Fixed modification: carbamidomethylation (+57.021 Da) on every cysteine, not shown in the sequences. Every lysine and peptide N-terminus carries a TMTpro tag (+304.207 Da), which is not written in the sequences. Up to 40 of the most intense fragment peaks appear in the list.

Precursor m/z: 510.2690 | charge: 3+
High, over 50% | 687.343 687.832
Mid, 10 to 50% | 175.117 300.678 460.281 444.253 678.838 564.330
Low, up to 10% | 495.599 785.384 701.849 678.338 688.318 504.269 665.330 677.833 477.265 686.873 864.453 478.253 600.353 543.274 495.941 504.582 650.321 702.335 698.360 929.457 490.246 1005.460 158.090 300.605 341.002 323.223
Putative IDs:
1. TTGYSDRPTAR - probable, 90%
Modifications: only the fixed ones | Explained intensity: 33% | Bond coverage: 4 of 10 | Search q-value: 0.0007 | Protein match: ADP-ribosylation factor GTPase-activating protein 3 (ARFGAP3, Q9NP61) | Position in protein: 393-403 | Taxon: Homo sapiens | Residues the ladder does not order: T1-G3, Y4-D6, P8-A10
Identified fragments:
- 175.117: y1
- 444.253: y4
- 600.353: y5
- 300.678: y5²⁺
- 564.330: b3
- 929.457: b6
- 543.274: b7²⁺
- 677.833: b10²⁺
- 158.090: y1-NH3
- 698.360: y6-NH3
- 785.384: y7-NH3
- 1005.460: y9-NH3
- 504.269: p-H2O³⁺
- 678.338: b10²⁺ isotope
- 678.838: b10²⁺ 2nd isotope

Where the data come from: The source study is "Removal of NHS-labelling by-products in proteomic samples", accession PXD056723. Species in the dataset: Homo sapiens and Bos taurus. Recorded for this sample: strain: Expi293; material: cell line tryptic peptides; treatment: Tris quench. Enzymatic digestion was performed using trypsin. Instrument: Orbitrap Ascend; fragmentation: HCD.